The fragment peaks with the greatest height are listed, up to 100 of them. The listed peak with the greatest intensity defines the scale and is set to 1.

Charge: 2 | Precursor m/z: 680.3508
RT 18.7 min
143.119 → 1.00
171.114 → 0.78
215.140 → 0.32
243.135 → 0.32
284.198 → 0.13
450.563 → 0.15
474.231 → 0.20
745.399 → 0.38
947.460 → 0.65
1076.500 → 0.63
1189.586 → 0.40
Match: AVIESDQEQGRK (fairly confident)
Mods: none; Elemental formula: C55H94N18O22; From protein: Secernin 1 (SCRN1, A0A9L0TL03)
Annotated peaks: a2 = 143.119 | b2 = 171.114 | int. IE-CO = 215.140 | int. IE = 243.135 | b3 = 284.198 | y8 2+ = 474.231 | y6 = 745.399 | y8 = 947.460 | y9 = 1076.500 | y10 = 1189.586

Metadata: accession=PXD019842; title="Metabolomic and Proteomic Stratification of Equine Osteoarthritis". In terms of species, the sample is from Equus caballus. Sample details: material: synovial fluid; extract: ProteoMiner depleted. Proteolytic enzyme: trypsin. Instrument = Q Exactive.